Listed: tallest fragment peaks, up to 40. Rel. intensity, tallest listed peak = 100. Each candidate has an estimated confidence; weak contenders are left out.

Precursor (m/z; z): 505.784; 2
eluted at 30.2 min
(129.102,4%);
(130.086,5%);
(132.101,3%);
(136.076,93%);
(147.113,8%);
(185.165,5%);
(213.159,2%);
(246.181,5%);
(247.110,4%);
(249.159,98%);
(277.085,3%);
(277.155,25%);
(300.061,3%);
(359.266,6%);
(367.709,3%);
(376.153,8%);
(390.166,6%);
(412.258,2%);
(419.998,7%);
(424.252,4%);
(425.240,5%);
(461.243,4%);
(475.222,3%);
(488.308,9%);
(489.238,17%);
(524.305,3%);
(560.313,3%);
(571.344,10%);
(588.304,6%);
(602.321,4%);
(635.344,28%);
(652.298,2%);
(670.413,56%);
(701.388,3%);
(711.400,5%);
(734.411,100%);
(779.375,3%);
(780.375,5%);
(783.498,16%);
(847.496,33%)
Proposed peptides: {"YLVM[Oxidation]ELVK": "confident"}
Molecular formula: C47H79N9O13S
Theoretical neutral mass: 1009.5518 Da
Intensity explained: 91%
Cleavages seen: 7 of 7
Protein match: Serine/threonine-protein kinase DCLK1 (DCLK1, O15075)
Location: 462-469
Precursor neutral mass: 1009.553 Da
Specificity: one end was not made by the enzyme
Residues the ladder does not order: none
Identified fragments: 129.102 -> y1-18; 130.086 -> y1-17; 136.076 -> imm. Y; 147.113 -> y1; 185.165 -> internal LV-28; 213.159 -> internal LV; 246.181 -> y2; 247.110 -> internal VM[Oxidation]; 249.159 -> a2; 277.085 -> internal M[Oxidation]E; 277.155 -> b2; 359.266 -> y3; 367.709 -> y6^2; 376.153 -> internal VM[Oxidation]E; 424.252 -> y7^2; 488.308 -> y4; 489.238 -> internal LVM[Oxidation]E; 571.344 -> y5-64; 588.304 -> b5-64; 635.344 -> y5; 652.298 -> b5; 670.413 -> y6-64; 701.388 -> b6-64; 734.411 -> y6; 783.498 -> y7-64; 847.496 -> y7

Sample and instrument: organism=Homo sapiens. Protease for the digest: trypsin. Spectra were recorded on Q Exactive Plus using HCD fragmentation.